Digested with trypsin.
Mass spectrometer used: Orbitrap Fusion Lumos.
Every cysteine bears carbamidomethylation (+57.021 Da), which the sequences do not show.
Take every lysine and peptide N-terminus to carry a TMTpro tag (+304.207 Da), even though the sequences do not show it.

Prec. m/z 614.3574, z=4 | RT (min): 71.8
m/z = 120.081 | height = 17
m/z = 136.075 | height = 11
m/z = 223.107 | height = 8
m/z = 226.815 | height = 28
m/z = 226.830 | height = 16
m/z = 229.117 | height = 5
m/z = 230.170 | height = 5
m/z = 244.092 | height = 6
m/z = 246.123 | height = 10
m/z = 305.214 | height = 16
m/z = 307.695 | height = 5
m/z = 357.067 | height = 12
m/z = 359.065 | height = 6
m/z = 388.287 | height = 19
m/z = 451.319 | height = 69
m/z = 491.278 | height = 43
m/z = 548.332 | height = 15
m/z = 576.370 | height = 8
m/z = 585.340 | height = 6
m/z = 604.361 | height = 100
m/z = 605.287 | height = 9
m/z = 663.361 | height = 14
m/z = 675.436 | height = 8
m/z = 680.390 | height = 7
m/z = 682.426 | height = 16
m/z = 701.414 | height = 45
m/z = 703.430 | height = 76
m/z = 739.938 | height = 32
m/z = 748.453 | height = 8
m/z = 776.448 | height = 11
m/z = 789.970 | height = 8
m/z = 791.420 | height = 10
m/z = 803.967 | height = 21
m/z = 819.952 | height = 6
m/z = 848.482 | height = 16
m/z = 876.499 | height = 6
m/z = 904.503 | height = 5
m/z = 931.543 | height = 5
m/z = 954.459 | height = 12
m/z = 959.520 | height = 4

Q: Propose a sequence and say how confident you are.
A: GELVLDKDQFSYK
How sure: confident, 99%

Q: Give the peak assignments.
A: 604.361 b3; 703.430 b4; 451.319 y1; 701.414 y3; 491.278 b2; 739.938 b8 2+; 803.967 b9 2+; 120.081 imm. F; 305.214 tag ion; 848.482 y4; 682.426 b7 2+; 548.332 int DK; 663.361 int DKD; 136.075 imm. Y; 776.448 int LDKD; 791.420 int DKDQ; 576.370 a3; 675.436 a4; 244.092 int DQ; 876.499 y9 2+; 819.952 y8 2+; 931.543 b6; 229.117 int LD; 307.695 y2 2+; 959.520 y5-NH3

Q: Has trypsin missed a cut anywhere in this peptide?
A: 1 in total, after K7.